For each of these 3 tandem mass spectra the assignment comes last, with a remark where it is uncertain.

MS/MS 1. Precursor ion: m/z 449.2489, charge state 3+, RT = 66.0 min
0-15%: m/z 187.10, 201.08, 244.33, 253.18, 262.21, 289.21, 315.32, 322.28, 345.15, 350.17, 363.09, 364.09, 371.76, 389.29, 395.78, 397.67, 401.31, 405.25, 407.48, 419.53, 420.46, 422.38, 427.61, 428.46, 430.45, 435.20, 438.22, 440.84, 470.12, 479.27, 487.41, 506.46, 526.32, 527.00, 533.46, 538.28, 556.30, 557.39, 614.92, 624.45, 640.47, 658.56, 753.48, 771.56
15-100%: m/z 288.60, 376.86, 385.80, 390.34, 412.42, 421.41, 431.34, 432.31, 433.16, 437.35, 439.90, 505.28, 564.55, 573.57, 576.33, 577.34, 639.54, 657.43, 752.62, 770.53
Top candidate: VTILETLADQSR - firm
PTMs: none
Elemental formula: C57H100N16O21
Mass error: -0.0 ppm
Annotation: 576.33: y5, 505.28: y4, 421.41: b8²⁺, 376.86: b7-H2O²⁺, 657.43: b6, 385.80: b7²⁺, 770.53: b7, 573.57: y10²⁺, 564.55: y10-H2O²⁺, 577.34: y5 iso1, 390.34: y3, 412.42: b8-H2O²⁺, 345.15: y6²⁺, 395.78: y7²⁺, 262.21: y2, 658.56: b6 iso1, 771.56: b7 iso1, 556.30: b5, 506.46: y4 iso1, 253.18: y4²⁺, 201.08: b2

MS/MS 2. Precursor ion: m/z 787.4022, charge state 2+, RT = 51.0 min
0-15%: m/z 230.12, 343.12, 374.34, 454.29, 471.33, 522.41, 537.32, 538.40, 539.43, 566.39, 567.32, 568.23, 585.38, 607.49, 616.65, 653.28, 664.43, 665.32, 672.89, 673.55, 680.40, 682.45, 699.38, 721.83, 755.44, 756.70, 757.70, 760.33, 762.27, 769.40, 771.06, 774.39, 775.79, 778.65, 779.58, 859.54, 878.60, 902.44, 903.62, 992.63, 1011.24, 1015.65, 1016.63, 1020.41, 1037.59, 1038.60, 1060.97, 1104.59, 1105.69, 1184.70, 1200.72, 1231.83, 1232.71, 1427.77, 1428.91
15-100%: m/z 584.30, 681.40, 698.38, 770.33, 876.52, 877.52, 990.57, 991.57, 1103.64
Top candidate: DNLQLNPNQYNIK - firm
PTMs: none
Elemental formula: C68H108N20O23
Mass error: +0.1 ppm
Annotation: 876.52: y7, 990.57: y8, 877.52: y7 iso1, 991.57: y8 iso1, 1103.64: y9, 681.40: b6-NH3, 698.38: b6, 584.30: b5, 1104.59: y9 iso1, 672.89: y11²⁺, 616.65: y10²⁺, 778.65: precursor-H2O²⁺, 567.32: b5-NH3, 537.32: y4, 1427.77: b12, 585.38: b5 iso1, 699.38: b6 iso1, 682.45: b6-NH3 iso1, 343.12: b3, 859.54: y7-NH3, 680.40: b6-H2O, 1428.91: b12 iso1, 471.33: b4, 1037.59: b9, 230.12: b2, 568.23: b5-NH3 iso1, 1200.72: b10, 454.29: b4-NH3, 566.39: b5-H2O, 374.34: y3

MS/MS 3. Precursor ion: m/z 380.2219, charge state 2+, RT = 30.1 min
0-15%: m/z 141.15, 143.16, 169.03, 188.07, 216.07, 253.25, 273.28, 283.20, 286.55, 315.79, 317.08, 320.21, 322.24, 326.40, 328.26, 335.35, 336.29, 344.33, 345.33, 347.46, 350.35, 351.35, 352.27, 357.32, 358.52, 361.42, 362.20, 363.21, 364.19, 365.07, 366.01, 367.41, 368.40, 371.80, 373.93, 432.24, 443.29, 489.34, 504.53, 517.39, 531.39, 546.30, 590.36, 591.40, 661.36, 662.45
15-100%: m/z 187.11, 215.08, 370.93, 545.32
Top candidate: TIIDAAR - fair
Annotation: 545.32: y5, 187.11: a2, 370.93: precursor-H2O²⁺, 215.08: b2, 546.30: y5 iso1, 432.24: y4, 328.26: b3, 317.08: y3

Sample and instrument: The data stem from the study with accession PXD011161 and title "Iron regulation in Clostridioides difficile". Taxon: Clostridioides difficile 050-P50-2011. Proteolysis was carried out with trypsin. Spectra were recorded on LTQ Orbitrap Elite using CID fragmentation. The fragment scans are low resolution (about ±0.5 m/z).